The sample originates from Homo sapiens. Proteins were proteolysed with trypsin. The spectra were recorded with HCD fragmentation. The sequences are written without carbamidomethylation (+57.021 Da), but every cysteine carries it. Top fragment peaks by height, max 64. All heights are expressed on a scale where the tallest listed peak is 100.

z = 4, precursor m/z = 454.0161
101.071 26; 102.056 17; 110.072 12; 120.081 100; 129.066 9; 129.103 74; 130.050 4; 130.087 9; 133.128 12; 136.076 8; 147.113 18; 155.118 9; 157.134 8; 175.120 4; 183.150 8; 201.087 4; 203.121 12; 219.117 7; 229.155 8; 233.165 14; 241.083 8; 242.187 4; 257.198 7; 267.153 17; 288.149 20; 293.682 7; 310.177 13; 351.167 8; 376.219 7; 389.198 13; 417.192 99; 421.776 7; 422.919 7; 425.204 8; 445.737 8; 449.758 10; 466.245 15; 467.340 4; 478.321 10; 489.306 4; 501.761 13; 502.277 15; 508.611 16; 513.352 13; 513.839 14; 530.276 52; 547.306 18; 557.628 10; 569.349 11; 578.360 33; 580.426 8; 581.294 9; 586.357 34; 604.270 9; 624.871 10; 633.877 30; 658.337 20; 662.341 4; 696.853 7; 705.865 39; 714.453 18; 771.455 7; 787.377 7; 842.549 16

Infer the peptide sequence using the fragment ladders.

The 4+ precursor ion, m/z 454.0161, has neutral mass 1812.035 Da.

Here is the y series, read from the C-terminus and starting from water plus a proton (19.018):
y1 147.113: +128.095 = K
y3 376.219: +229.106 = tentatively Q + T, order unknown
y4 489.306: +113.087 = L/I
y5 586.357: +97.051 = P
y6 714.453: +128.096 = K
y7 842.549: +128.096 = K
Difference between MH+ and the last y ion: 970.49 = a gap that this step does not resolve

Take a proton (1.007) as the start and read the b series from the N-terminus:
b2 288.149: +287.142 = tentatively M + R, or T + W, order unknown
b3 417.192: +129.043 = E
b4 530.276: +113.084 = L/I
b5 658.337: +128.061 = Q
b6 787.377: +129.040 = E

Across the two ladders, b 787.377 to the complement of y 842.549: 184.12 = tentatively A + L/I, order unknown

The steps fix <gap 287.142>ELQE<gap 184.12>KKPL<gap 229.106>K, where a mass stands for residues that they leave open. L stands for leucine or isoleucine, which have the same mass.

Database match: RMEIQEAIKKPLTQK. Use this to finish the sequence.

The gap of 287.142 is RM, calculated 287.142.
The gap of 184.12 is AI, calculated 184.121.
The gap of 229.106 is TQ, calculated 229.106.
Its calculated mass is 1812.029 Da, and the precursor gives 1812.035.

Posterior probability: 99%
Annotation: 147.113: y1+ | 376.219: y3+ | 489.306: y4+ | 586.357: y5+ | 293.682: y5++ | 714.453: y6+ | 842.549: y7+ | 421.776: y7++ | 478.321: y8++ | 513.839: y9++ | 578.360: y10++ | 288.149: b2+ | 417.192: b3+ | 530.276: b4+ | 658.337: b5+ | 787.377: b6+ | 129.103: y1-H2O+ | 130.087: y1-NH3+ | 569.349: y10-H2O++ | 633.877: y11-NH3++ | 389.198: a3+ | 449.758: precursor-NH3++++ | 201.087: internal-EA | 242.187: internal-IK | 257.198: internal-KK | 101.071: Imm-Q | 102.056: Imm-E